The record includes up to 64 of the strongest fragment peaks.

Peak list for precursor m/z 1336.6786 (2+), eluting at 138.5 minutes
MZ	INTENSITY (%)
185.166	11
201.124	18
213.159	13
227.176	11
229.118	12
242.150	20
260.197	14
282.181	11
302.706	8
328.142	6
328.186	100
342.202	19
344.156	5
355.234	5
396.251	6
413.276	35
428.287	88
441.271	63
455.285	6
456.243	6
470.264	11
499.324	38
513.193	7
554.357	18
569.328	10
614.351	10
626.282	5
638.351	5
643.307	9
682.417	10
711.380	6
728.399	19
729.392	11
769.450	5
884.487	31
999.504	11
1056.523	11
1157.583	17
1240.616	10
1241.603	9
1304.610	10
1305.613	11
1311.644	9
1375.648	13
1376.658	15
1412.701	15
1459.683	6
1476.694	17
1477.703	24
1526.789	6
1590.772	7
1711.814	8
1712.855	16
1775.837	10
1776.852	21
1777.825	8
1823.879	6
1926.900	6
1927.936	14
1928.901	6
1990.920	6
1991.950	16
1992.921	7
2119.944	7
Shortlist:
#1 IVDILQSQGEITAM[Oxidation]TGDGVNDAPALK (secure)
Mods: oxidation on M14; Chemical formula: C113H190N30O42S; Monoisotopic mass: 2671.3375 Da; Precursor error: +1.9 ppm; Matched intensity: 78%; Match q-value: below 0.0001; Measured neutral mass: 2671.343 Da; Order not shown by the fragments: I1-V2, G9-I11, G18-V19, P23-A24, L25-K26
Peak annotations:
260.197  y2+
428.287  y4+
499.324  y5+
614.351  y6+
728.399  y7+
884.487  y9+
999.504  y10+
1056.523  y11+
1157.583  y12+
1304.610  y13+
1375.648  y14+
1476.694  y15+
1775.837  y18+
1990.920  y20+
213.159  b2+
328.186  b3+
441.271  b4+
554.357  b5+
682.417  b6+
769.450  b7+
711.380  y7-NH3+
1240.616  y13-CH4SO+
1412.701  y15-CH4SO+
1459.683  y15-NH3+
1927.936  b19-NH3+
185.166  a2+
413.276  a4+
201.124  int. DI-CO
227.176  int. IL
229.118  int. DI
242.150  int. LQ
282.181  int. PAL
342.202  int. DIL
344.156  int. QSQ
355.234  int. ILQ
470.264  int. DILQ
1305.613  y13+ M+1
1376.658  y14+ M+1
1477.703  y15+ M+1

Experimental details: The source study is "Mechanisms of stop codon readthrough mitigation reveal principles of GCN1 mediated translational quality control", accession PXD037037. Organisms in this study: Caenorhabditis elegans and Homo sapiens. Peptides were generated by digestion with trypsin. How were the spectra acquired? On Q Exactive HF, using HCD.